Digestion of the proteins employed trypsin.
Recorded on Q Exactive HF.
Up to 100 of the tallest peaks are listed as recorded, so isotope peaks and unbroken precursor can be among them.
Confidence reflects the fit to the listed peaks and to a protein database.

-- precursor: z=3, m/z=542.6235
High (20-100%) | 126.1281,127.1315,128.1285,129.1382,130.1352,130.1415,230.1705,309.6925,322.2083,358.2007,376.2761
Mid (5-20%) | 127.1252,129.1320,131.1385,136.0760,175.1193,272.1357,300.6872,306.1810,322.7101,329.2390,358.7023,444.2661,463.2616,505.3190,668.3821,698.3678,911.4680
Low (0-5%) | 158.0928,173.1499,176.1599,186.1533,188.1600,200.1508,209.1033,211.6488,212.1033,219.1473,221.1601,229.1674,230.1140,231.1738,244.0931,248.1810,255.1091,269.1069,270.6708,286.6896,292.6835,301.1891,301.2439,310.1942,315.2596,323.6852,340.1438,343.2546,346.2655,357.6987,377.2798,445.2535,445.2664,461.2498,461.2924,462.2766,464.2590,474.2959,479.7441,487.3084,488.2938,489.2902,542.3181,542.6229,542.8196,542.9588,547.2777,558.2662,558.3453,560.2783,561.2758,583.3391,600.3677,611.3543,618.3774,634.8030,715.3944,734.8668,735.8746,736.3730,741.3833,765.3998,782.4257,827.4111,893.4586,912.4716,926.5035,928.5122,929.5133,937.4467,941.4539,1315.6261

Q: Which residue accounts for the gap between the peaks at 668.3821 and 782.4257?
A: Gap of 114.0436 observed, consistent with residue mass 114.0429 for asparagine (N).

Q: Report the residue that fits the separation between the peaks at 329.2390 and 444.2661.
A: A residue mass of 115.0269, that of aspartate (D), matches the observed gap of 115.0271.

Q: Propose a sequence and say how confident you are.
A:
1. [TMT6plex]-VDRN[Deamidated]ENYEK[TMT6plex] [0.99]

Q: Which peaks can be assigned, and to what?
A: 376.2761 y_1, 505.3190 y_2, 668.3821 y_3, 782.4257 y_4, 911.4680 y_5, 329.2390 b_1, 444.2661 b_2, 600.3677 b_3, 300.6872 b_3 2+, 715.3944 b_4, 358.2007 b_4 2+, 479.7441 b_6 2+, 487.3084 y_2-H2O, 488.2938 y_2-NH3, 765.3998 y_4-NH3, 893.4586 y_5-H2O, 583.3391 b_3-NH3, 698.3678 b_4-NH3, 827.4111 b_5-NH3, 941.4539 b_6-NH3, 301.2439 a_1, 542.6229 prec 3+, 136.0760 imm(Y), 230.1705 whole tag, 126.1281 reporter, 127.1252 reporter, 127.1315 reporter, 128.1285 reporter, 129.1320 reporter, 129.1382 reporter, 130.1352 reporter, 130.1415 reporter, 131.1385 reporter, 231.1738 whole tag isotope, 301.1891 b_3 2+ isotope, 358.7023 b_4 2+ isotope, 377.2798 y_1 isotope, 445.2664 b_2 isotope, 542.9588 prec 3+ isotope, 912.4716 y_5 isotope

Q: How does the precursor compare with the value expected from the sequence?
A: The error is +1.5 ppm, given a calculated m/z of 542.6227.

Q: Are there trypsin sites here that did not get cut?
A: 1: after R3.